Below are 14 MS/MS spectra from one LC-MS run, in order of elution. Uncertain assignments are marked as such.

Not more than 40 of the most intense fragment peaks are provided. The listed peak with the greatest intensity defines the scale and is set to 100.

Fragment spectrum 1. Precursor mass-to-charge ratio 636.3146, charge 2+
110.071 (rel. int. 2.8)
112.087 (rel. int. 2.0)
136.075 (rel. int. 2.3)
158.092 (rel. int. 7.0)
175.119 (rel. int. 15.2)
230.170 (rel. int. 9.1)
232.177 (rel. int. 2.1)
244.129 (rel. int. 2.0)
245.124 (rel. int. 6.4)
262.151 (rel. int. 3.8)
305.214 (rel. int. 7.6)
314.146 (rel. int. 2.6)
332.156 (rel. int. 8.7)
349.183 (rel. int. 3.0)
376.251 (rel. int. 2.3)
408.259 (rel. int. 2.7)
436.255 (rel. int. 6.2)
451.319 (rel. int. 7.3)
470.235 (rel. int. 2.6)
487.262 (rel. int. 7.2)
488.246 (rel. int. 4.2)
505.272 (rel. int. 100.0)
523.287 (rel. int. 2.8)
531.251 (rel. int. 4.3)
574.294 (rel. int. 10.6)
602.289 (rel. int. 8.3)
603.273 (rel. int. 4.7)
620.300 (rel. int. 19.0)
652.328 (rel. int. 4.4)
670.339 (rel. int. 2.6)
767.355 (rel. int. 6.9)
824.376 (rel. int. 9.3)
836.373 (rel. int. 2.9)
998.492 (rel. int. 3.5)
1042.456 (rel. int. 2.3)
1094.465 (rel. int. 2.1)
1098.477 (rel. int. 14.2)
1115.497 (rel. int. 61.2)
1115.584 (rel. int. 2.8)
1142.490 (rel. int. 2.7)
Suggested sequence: (tmtpro)-MSEN(deam)GVSSR, 99%
Elemental formula: C44[13C]7H87N13[15N]2O20S
Bonds covered: 8 of 8
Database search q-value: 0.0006
Organism: Mus musculus
Order taken from the database: none
Assignments:
mz,ion
112.087,R-NH3 immonium
158.092,y1-NH3+
175.119,y1+
244.129,int. GVS
245.124,y2-NH3+
262.151,y2+
305.214,tag ion
332.156,y3-NH3+
349.183,y3+
408.259,a1+
436.255,b1+
487.262,y5-H2O+
488.246,y5-NH3+
505.272,y5+
523.287,b2+
602.289,y6-H2O+
603.273,y6-NH3+
620.300,y6+
652.328,b3+
767.355,b4+
824.376,b5+
836.373,y8+

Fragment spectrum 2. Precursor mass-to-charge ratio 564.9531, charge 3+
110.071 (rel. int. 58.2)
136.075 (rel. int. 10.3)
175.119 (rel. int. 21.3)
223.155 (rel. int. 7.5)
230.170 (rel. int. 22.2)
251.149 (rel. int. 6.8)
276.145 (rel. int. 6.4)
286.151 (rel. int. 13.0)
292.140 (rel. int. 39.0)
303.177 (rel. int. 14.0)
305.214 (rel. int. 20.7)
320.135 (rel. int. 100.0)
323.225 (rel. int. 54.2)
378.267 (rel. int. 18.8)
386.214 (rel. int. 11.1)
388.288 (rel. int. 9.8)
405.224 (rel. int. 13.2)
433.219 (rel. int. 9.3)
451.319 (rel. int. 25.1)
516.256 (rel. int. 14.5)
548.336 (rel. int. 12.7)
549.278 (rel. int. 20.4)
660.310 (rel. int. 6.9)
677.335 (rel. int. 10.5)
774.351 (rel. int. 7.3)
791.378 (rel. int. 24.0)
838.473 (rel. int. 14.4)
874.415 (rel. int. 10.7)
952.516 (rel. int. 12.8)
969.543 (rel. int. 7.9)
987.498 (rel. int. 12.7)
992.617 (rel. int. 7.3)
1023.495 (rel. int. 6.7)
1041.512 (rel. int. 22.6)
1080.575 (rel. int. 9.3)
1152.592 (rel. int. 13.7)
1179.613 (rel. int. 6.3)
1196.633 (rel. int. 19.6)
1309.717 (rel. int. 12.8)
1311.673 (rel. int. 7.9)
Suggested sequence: (tmtpro)-QAHLTNQ(-nh3)YM(ox)QR, 25%; alternatively (tmtpro)-Q(-nh3)AHLTNQYM(ox)QR, 15%
The site of the modification is ambiguous.
Assignments, assuming the first:
mz,ion
110.071,H immonium
136.075,Y immonium
175.119,y1+
286.151,y2-NH3+
303.177,y2+
305.214,tag ion
386.214,y3-CH4SO+
549.278,y4-CH4SO+
660.310,y5-CH4SO+
774.351,y6-CH4SO+
838.473,b5-NH3+
952.516,b6-NH3+
969.543,b6+
1080.575,b7+

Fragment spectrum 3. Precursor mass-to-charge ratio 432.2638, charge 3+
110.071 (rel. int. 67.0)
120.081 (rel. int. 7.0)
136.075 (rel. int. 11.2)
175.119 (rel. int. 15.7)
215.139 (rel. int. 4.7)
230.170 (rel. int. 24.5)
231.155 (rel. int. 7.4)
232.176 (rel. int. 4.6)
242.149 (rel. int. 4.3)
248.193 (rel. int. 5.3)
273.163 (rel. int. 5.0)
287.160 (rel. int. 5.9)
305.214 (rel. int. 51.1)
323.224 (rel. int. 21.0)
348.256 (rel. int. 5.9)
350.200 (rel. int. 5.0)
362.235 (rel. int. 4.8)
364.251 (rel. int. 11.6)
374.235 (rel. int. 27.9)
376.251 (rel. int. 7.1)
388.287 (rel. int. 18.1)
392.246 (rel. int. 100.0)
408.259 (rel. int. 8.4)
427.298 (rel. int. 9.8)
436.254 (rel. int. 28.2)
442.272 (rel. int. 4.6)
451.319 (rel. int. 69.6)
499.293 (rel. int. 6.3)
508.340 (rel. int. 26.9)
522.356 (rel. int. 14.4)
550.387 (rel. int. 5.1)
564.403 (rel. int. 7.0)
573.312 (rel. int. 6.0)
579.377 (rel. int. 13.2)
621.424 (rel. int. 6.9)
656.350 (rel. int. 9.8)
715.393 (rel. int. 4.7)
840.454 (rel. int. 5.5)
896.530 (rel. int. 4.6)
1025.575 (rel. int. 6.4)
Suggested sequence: (tmtpro)-SPPEAGK(tmtpro) as its M+1 isotope, 90%
Elemental formula: C45[13C]14H98N10[15N]4O17
Bonds covered: 4 of 6
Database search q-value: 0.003
Organism: Mus musculus
Order taken from the database: P2-E4
Assignments:
mz,ion
305.214,tag ion
364.251,a1+
392.246,b1+
451.319,y1+
508.340,y2+
579.377,y3+
715.393,b4+

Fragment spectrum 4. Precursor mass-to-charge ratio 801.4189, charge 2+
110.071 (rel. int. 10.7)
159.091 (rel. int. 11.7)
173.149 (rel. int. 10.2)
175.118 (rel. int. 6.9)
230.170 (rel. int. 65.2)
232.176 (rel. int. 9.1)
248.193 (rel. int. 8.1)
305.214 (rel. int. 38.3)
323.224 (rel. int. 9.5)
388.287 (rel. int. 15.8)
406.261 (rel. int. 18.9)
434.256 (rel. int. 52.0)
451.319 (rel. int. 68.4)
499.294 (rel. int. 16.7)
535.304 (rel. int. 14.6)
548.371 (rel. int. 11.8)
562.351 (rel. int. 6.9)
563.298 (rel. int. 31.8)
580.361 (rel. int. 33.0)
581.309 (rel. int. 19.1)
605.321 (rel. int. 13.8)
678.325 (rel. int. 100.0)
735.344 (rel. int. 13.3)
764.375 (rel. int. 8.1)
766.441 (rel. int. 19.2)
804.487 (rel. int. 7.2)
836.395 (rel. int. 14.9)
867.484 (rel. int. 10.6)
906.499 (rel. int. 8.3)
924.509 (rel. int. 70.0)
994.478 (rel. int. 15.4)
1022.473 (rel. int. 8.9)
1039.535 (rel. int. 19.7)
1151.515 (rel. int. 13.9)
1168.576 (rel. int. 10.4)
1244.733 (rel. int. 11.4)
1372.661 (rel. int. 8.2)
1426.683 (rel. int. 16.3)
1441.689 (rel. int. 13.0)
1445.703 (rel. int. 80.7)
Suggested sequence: (tmtpro)-EEN(deam)GTWEK(tmtpro), 99%
Elemental formula: C58[13C]14H110N12[15N]4O24
Bonds covered: 7 of 7
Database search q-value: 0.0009
Organism: Mus musculus
Order taken from the database: none
Assignments:
mz,ion
159.091,W immonium
305.214,tag ion
406.261,a1+
434.256,b1+
451.319,y1+
535.304,a2+
562.351,y2-H2O+
563.298,b2+
580.361,y2+
678.325,b3+
735.344,b4+
766.441,y3+
836.395,b5+
867.484,y4+
906.499,y5-H2O+
924.509,y5+
994.478,a6+
1022.473,b6+
1039.535,y6+
1151.515,b7+
1168.576,y7+

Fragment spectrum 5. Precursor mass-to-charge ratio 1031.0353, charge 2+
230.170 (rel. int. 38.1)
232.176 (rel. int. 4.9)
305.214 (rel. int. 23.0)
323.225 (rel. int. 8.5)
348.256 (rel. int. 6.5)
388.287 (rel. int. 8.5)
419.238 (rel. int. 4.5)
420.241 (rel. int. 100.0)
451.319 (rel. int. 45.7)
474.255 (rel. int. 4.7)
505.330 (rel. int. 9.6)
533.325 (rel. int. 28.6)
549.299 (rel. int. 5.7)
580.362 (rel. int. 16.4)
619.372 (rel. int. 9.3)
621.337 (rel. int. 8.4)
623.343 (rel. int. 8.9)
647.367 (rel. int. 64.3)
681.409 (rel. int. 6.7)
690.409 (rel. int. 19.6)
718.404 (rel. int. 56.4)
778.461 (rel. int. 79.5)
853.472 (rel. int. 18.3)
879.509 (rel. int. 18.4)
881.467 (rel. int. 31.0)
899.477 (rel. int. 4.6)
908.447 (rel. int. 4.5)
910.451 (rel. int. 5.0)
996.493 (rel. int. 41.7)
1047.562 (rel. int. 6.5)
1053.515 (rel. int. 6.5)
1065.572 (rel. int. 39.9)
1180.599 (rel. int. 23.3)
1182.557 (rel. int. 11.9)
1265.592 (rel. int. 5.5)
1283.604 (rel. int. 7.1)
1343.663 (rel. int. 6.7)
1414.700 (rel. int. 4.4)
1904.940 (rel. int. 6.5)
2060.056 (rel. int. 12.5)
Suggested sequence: (tmtpro)-DINAYN(deam)GETPTEK(tmtpro), 99%
Elemental formula: C77[13C]14H143N17[15N]4O32
Bonds covered: 12 of 12
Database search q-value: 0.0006
Organism: Mus musculus
Order taken from the database: none
Assignments:
mz,ion
305.214,tag ion
420.241,b1+
451.319,y1+
505.330,a2+
533.325,b2+
580.362,y2+
619.372,a3+
647.367,b3+
681.409,y3+
690.409,a4+
718.404,b4+
778.461,y4+
853.472,a5+
879.509,y5+
881.467,b5+
996.493,b6+
1047.562,y7-H2O+
1053.515,b7+
1065.572,y7+
1180.599,y8+
1182.557,b8+
1265.592,b9-H2O+
1283.604,b9+
1343.663,y9+
1414.700,y10+

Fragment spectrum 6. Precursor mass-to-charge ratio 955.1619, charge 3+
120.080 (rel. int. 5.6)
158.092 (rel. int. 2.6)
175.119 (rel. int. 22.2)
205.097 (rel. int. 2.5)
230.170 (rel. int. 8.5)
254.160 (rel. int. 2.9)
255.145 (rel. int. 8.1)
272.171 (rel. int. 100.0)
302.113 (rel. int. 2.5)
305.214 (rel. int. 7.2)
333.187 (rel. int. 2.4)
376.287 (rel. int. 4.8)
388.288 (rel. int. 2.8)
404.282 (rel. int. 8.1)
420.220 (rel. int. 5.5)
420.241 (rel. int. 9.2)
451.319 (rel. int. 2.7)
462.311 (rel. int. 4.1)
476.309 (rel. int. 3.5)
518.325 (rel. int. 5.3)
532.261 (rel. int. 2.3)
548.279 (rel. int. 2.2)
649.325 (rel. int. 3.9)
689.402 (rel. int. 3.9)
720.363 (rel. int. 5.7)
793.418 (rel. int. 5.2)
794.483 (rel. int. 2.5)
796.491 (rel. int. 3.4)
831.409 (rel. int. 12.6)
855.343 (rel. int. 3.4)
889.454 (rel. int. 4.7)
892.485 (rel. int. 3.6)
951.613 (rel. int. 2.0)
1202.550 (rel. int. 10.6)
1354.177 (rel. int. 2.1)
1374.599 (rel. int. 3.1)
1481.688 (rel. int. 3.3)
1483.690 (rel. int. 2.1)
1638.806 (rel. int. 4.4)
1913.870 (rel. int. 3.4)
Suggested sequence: (tmtpro)-K(tmtpro)NVPSAGGGIGDGGQEPTTGNWR, 85%
Elemental formula: C110[13C]14H197N33[15N]4O40
Bonds covered: 6 of 22
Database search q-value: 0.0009
Organism: Mus musculus
Cleavage: one end was not made by the enzyme
Order taken from the database: K1-V3, P4-I10, G11-D12, G13-E16, P17-T19, G20-W22
Assignments:
mz,ion
158.092,y1-NH3+
175.119,y1+
305.214,tag ion
532.261,y4+
831.409,y7+
1202.550,y11+
1374.599,y13+
1913.870,y20+

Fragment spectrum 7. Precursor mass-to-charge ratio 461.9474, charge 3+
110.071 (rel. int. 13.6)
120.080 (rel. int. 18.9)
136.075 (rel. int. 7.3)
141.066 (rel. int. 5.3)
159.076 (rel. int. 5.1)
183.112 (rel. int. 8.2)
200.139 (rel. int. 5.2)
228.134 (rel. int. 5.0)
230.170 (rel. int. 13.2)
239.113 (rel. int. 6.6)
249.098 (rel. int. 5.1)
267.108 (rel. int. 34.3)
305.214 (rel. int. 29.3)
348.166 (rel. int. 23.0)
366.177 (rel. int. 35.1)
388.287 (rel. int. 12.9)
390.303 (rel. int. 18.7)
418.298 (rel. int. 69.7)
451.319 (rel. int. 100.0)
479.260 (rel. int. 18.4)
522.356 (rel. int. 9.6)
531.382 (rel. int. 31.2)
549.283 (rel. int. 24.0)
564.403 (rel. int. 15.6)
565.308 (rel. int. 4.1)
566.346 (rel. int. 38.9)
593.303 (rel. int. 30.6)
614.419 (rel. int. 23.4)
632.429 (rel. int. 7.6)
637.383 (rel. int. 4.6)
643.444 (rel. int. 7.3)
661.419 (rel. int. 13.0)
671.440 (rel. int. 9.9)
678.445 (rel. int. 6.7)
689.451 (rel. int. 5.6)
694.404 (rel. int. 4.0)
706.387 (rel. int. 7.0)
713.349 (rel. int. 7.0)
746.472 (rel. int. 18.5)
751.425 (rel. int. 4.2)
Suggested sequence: HEVININLK(tmtpro), 99%
Elemental formula: C56[13C]7H107N15[15N]2O17
Bonds covered: 7 of 8
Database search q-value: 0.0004
Order taken from the database: H1-E2
Assignments:
mz,ion
110.071,H immonium
200.139,int. IN-CO
228.134,int. IN
239.113,a2+
249.098,b2-H2O+
267.108,b2+
305.214,tag ion
348.166,b3-H2O+
366.177,b3+
451.319,y1+
479.260,b4+
564.403,y2+
565.308,a5+
593.303,b5+
661.419,y3-NH3+
678.445,y3+
706.387,b6+

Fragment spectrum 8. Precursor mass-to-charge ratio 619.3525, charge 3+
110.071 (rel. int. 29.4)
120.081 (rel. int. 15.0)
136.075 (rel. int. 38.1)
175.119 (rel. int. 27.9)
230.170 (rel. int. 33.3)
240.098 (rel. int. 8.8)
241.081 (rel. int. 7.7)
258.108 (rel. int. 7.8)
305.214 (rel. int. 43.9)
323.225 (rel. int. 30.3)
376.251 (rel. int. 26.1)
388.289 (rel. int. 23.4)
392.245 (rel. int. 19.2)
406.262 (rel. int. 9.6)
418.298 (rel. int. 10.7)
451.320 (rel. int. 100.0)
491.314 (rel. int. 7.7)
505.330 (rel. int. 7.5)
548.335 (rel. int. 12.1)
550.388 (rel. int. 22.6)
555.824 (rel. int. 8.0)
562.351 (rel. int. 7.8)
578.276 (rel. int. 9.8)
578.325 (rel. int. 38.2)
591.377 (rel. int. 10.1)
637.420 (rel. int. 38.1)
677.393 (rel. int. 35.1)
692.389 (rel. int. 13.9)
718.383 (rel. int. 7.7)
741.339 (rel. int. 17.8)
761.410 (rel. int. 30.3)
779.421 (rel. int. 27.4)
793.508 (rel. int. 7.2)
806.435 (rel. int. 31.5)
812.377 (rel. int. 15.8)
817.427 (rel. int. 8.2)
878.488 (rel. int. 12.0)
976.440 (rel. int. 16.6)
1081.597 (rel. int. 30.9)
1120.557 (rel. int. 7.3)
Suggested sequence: (tmtpro)-AW(ox)VEQEGVSVK(tmtpro), 75%
Assignments:
mz,ion
305.214,tag ion
376.251,b1+
451.320,y1+
550.388,y2+
578.325,b2+
637.420,y3+
677.393,b3+
793.508,y5+
806.435,b4+
1120.557,b7+

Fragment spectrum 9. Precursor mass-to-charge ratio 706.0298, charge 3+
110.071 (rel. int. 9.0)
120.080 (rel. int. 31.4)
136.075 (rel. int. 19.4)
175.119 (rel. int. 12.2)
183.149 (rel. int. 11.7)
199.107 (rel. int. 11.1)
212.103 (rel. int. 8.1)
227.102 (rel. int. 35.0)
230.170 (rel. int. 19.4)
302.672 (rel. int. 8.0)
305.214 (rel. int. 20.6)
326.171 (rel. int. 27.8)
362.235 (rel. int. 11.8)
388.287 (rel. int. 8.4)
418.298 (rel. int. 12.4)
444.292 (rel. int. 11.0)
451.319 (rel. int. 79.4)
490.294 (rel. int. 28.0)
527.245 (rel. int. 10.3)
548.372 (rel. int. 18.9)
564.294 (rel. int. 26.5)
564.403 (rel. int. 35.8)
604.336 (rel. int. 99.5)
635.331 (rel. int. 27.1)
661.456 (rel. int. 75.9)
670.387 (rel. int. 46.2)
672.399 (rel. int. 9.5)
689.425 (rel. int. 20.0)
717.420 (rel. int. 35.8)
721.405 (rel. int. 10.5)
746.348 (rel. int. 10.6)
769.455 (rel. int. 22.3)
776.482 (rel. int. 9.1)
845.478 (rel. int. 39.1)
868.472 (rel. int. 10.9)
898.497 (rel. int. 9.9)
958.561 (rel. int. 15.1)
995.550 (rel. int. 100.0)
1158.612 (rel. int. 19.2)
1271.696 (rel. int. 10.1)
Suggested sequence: QSTQVMAASMSAFDPLK(tmtpro), 90%
Elemental formula: C85[13C]7H151N21[15N]2O29S2
Bonds covered: 5 of 16
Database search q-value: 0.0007
Organism: Mus musculus
Order taken from the database: Q1-A7, A8-F13
Assignments:
mz,ion
120.080,F immonium
305.214,tag ion
326.171,int. DPL
451.319,y1+
527.245,b5-NH3+
564.403,y2+
661.456,y3+
746.348,b7+
776.482,y4+

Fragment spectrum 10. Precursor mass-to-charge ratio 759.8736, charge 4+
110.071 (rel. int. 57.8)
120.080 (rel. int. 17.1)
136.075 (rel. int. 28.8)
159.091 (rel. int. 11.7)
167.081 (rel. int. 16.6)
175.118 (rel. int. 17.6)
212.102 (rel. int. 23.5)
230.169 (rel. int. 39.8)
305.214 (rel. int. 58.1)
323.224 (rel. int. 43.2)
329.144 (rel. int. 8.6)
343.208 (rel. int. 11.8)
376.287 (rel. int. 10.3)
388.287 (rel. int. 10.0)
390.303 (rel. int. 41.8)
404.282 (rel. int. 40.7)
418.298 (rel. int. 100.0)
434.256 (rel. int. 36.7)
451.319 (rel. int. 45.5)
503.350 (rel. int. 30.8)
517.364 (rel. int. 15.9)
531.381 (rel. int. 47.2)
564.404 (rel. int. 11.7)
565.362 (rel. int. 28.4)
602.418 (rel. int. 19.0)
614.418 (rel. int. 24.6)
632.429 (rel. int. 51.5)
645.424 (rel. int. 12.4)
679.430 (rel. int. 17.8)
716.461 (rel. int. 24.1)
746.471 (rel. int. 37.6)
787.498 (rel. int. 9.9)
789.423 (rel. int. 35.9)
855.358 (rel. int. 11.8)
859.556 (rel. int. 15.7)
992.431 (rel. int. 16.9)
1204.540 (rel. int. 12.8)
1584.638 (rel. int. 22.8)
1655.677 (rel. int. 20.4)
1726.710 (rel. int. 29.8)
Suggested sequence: (tmtpro)-EPAC(cam)DDPDTEQAALAAVDYINK(tmtpro) + a sodium ion in place of a proton (+21.982 Da) (site open), 40%
Assignments:
mz,ion
136.075,Y immonium
305.214,tag ion
329.144,int. EQA
434.256,b1+
451.319,y1+
565.362,y2+
992.431,b6+
1584.638,b11+
1655.677,b12+
1726.710,b13+

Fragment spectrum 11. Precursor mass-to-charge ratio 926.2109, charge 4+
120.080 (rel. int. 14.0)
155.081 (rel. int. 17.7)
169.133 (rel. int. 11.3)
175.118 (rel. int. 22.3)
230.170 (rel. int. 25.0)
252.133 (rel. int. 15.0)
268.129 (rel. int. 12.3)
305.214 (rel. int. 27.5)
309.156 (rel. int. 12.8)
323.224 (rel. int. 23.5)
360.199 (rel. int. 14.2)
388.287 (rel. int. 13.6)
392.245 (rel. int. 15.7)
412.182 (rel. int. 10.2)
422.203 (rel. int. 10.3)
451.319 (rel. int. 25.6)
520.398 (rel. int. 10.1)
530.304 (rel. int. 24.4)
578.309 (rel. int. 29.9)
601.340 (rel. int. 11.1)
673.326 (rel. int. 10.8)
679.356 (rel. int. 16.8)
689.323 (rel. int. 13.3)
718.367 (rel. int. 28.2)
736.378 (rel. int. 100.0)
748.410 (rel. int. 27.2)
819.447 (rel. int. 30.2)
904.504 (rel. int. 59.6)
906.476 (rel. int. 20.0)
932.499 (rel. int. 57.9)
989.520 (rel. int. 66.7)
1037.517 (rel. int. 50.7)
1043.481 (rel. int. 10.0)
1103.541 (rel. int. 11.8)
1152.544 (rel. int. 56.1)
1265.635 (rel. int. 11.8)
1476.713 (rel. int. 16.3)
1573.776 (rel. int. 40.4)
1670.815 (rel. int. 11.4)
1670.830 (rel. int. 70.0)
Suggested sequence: (tmtpro)-SGETGPVGPP(ox)GSP(ox)GPP(ox)GPPGPPGPGIDMSAFAGLGQR, 30%; alternatively (tmtpro)-SGETGPVGPP(ox)GSP(ox)GPPGPP(ox)GPPGPGIDMSAFAGLGQR, 30%
The site of the modification is ambiguous.
Assignments, assuming the first:
mz,ion
120.080,F immonium
155.081,int. GP
175.118,y1+
252.133,int. GPP
268.129,int. GPP(ox)
305.214,tag ion
309.156,int. GPPG
360.199,y3+
392.245,b1+
422.203,int. P(ox)GPPG
530.304,y5+
578.309,b3+
601.340,y6+
679.356,b4+
718.367,b5-H2O+
736.378,b5+
748.410,y7+
819.447,y8+
904.504,a7+
906.476,y9+
932.499,b7+
989.520,b8+
1037.517,y10+
1152.544,y11+
1265.635,y12+
1476.713,y15+
1573.776,y16+
1670.830,y17+

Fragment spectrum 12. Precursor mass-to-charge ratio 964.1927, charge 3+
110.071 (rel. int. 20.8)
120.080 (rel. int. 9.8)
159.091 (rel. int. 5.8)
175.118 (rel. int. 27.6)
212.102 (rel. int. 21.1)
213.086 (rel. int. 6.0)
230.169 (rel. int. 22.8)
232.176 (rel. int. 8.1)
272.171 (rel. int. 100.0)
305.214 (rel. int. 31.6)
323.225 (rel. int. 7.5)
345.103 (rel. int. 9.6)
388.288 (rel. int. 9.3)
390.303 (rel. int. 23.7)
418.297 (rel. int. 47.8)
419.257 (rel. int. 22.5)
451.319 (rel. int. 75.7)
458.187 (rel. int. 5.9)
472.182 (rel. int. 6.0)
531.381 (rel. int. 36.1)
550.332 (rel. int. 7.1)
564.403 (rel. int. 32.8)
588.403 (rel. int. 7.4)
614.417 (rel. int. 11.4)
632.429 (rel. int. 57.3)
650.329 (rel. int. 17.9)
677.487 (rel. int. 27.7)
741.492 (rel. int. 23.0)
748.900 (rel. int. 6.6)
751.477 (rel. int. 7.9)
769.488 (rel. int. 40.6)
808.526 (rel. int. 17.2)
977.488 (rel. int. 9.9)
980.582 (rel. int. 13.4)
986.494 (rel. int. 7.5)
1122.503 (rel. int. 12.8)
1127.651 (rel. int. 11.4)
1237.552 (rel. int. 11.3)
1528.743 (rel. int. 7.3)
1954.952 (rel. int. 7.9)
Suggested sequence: (tmtpro)-IITHPNFNGN(-nh3)TLDNDIM(ox)LIK(tmtpro), 35%; alternatively (tmtpro)-IITHPNFN(-nh3)GNTLDNDIM(ox)LIK(tmtpro), 35%; alternatively (tmtpro)-IITHPNFNGNTLDN(-nh3)DIM(ox)LIK(tmtpro), 5%
The site of the modification is ambiguous.
Assignments, assuming the first:
mz,ion
110.071,H immonium
120.080,F immonium
212.102,int. PN
305.214,tag ion
345.103,int. DND
390.303,a1+
418.297,b1+
451.319,y1+
458.187,int. LDND
531.381,b2+
564.403,y2+
614.417,b3-H2O+
632.429,b3+
677.487,y3+
741.492,a4+
748.900,b11++
751.477,b4-H2O+
769.488,b4+
977.488,b15++
980.582,b6+
1127.651,b7+

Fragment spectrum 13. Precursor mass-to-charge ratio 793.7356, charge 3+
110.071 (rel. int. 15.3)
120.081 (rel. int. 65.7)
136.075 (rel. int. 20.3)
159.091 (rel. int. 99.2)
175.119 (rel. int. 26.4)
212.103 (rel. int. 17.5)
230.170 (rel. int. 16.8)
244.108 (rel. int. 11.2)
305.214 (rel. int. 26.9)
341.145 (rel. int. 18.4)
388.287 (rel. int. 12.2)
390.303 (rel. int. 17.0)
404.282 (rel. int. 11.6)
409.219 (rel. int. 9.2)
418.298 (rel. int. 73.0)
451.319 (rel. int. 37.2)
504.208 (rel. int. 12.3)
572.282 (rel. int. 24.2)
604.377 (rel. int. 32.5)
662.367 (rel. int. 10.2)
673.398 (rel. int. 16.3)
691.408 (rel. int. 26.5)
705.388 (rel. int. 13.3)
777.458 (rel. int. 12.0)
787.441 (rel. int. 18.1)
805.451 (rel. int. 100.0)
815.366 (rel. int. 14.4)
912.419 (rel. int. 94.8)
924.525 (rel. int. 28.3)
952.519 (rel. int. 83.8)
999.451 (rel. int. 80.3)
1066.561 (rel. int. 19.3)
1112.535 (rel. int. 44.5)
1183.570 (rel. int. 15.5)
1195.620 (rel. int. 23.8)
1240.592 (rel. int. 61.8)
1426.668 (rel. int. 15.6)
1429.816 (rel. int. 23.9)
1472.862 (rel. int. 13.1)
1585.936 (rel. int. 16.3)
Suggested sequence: (tmtpro)-LWSNFWGALSPNEYYAR as its M+1 isotope, 99%
Elemental formula: C107[13C]7H157N25[15N]2O29
Bonds covered: 14 of 16
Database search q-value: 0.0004
Organism: Mus musculus
Order taken from the database: N12-E13, Y15-A16
Assignments:
mz,ion
120.081,F immonium
136.075,Y immonium
159.091,W immonium
175.119,y1+
212.103,int. PN
244.108,int. WG
305.214,tag ion
341.145,int. PNE
390.303,a1+
409.219,y3+
418.298,b1+
504.208,int. PNEY
572.282,y4+
604.377,b2+
673.398,b3-H2O+
691.408,b3+
777.458,a4+
787.441,b4-H2O+
805.451,b4+
815.366,y6+
912.419,y7+
924.525,a5+
952.519,b5+
999.451,y8+
1112.535,y9+
1183.570,y10+
1195.620,b7+
1240.592,y11+
1426.668,y12+

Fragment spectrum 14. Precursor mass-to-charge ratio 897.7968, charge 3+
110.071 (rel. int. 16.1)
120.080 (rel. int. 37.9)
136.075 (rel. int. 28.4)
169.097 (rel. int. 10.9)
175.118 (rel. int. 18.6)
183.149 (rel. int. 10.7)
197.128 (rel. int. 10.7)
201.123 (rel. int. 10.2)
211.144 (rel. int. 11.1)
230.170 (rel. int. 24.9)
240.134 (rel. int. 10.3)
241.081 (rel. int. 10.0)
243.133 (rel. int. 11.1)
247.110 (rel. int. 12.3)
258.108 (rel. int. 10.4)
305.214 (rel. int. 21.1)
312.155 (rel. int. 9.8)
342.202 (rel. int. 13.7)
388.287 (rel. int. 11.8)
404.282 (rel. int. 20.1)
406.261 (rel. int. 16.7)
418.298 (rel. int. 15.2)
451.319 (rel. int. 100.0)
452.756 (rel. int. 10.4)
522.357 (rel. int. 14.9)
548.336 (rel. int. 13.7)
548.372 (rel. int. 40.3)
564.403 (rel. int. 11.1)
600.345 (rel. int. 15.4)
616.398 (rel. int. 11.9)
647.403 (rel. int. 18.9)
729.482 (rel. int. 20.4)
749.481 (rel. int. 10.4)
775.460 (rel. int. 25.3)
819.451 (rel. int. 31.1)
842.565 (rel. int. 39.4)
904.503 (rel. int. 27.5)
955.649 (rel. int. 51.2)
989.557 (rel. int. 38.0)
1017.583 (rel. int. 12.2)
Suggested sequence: (tmtpro)-VGSVQELSELSETVLETLHDAM, 85%
Elemental formula: C109[13C]7H192N26[15N]2O42S
Bonds covered: 6 of 21
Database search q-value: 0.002
Organism: Mus musculus
Cleavage: one end was not made by the enzyme
Order taken from the database: G2-S3, S8-M22
Assignments:
mz,ion
110.071,H immonium
305.214,tag ion
404.282,b1+
548.336,b3+
647.403,b4+
775.460,b5+
904.503,b6+
1017.583,b7+

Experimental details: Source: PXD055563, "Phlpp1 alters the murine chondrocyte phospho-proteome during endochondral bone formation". Species sampled: Mus musculus. The study asks whether the phosphatases Phlpp1 and Phlpp2 regulate endochondral ossification and how their loss changes chondrocyte signaling. Chondrocytes from wild type, Phlpp1-/-, Phlpp2-/- and Phlpp1/2 double knockout mice were profiled by TMTpro-multiplexed total and phospho-proteomics, alongside transcriptomics. Cell lysis in SDS/TEAB, S-trap trypsin digestion, TMTpro labelling, basic pH fractionation into 12 concatenated fractions; part analysed as total proteome, rest Fe-NTA phosphopeptide enriched; nanoLC C18 120 min gradient, Orbitrap Eclipse DDA. Sample conditions: material: chondrocytes; extract: total protein (unenriched); fraction: 02. Digestion: trypsin.